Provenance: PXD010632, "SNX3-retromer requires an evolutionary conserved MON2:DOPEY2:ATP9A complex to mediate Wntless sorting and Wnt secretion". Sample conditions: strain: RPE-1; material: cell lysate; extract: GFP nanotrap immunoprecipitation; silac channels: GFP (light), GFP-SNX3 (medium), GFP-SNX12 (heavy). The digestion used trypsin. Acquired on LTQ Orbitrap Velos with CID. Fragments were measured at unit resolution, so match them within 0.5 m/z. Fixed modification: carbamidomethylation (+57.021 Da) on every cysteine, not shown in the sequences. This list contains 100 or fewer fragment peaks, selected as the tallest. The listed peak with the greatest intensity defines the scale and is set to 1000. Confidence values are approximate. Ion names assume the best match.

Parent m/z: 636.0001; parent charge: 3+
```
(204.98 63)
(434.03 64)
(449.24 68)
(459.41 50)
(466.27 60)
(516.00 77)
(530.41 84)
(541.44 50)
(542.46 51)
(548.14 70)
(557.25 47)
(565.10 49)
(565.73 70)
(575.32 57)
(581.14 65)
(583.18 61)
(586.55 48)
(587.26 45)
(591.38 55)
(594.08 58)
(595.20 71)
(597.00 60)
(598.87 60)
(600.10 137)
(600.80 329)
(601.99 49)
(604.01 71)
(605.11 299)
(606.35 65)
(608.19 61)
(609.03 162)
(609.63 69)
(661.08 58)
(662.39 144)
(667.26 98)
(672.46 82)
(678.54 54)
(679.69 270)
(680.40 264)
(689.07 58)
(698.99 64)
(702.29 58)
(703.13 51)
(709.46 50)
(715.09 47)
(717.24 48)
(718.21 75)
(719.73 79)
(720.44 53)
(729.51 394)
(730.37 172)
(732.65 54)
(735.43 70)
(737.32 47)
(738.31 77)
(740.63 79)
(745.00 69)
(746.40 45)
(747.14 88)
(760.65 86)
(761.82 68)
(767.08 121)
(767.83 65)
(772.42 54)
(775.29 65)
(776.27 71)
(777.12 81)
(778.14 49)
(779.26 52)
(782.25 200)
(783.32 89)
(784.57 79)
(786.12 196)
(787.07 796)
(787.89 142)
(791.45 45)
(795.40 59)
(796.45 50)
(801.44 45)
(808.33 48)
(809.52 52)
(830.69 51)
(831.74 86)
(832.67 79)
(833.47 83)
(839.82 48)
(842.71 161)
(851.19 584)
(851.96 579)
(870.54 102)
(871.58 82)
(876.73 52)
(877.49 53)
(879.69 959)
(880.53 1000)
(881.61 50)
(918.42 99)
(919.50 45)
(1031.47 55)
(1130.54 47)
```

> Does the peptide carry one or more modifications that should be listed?
Yes; a heavy SILAC label on K10 and a heavy SILAC label on K17.

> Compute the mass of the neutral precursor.
It is 1904.978 Da, since (m/z − 1.00728) × 3 gives that value.

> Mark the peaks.
466.27 = y4, 667.26 = y6, 782.25 = y7, 918.42 = y8, 1031.47 = y9, 1130.54 = y10, 679.69 = y12^2, 729.51 = y13^2, 787.07 = y14^2, 851.19 = y15^2, 879.69 = y16^2, 204.98 = b2, 548.14 = b5, 776.27 = b7, 783.32 = y7 iso1, 919.50 = y8 iso1

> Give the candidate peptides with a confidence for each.
1. FGEDVVEVIK(+8.01)DSNPVDK(+8.01)	confident

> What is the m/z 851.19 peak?
The peak at m/z 851.19 is assigned to y15^2, which represents the last 15 residues (EDVVEVIKDSNPVDK), charge 2+.

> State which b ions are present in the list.
b2, b5 and b7.

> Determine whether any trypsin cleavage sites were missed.
No missed cleavages.

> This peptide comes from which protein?
Dedicator of cytokinesis protein 7 (DOCK7, Q96N67), residues 1885 to 1901.